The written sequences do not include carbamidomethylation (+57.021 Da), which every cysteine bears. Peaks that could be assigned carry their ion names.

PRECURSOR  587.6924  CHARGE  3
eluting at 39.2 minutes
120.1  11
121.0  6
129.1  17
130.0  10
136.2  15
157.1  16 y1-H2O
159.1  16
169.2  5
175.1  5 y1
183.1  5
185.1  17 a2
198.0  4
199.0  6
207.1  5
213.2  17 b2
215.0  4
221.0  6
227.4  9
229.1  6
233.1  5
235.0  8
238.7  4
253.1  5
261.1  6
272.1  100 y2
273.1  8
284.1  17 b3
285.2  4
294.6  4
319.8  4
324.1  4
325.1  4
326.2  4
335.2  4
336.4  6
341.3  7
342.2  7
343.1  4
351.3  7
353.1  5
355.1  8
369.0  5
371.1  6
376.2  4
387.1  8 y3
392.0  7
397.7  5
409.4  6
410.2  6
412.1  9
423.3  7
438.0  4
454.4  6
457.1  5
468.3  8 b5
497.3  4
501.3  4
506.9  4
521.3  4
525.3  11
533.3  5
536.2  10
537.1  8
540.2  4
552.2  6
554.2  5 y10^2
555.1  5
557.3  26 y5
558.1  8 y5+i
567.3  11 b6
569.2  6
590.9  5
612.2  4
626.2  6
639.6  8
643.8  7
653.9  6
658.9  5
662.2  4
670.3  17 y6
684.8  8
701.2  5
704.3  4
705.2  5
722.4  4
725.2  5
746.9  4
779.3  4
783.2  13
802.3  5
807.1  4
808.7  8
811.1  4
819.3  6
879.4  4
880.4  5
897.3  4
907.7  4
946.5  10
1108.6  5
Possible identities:
* VLALAVSPLNLLGIDPR, 99%
PTMs: none
Formula: C81H141N21O22
Calculated monoisotopic mass: 1760.0560 Da
Precursor error: -0.4 ppm
Cleavages seen: 10 of 16
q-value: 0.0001
From protein: Non-canonical poly(A) RNA polymerase protein Trf4-1 (Trf4-1, Q7KVS9)
Organism: Drosophila melanogaster
Measured neutral mass: 1760.055 Da

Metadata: Organisms in this study: Drosophila melanogaster and Homo sapiens. The study identifies INTS13 germline variants in families with an oral-facial-digital ciliopathy and tests how they affect Integrator complex assembly. These runs are affinity pull-downs from nuclear extracts of S2 cells expressing tagged wild-type INTS13, the two patient-derived INTS13 variants, or INTS15, compared with control pull-downs, to identify co-purifying Integrator subunits. The sample: strain: S2. Digestion enzyme: trypsin. Instrument: Orbitrap Fusion. Low-resolution MS/MS; allow 0.5 m/z on fragment masses.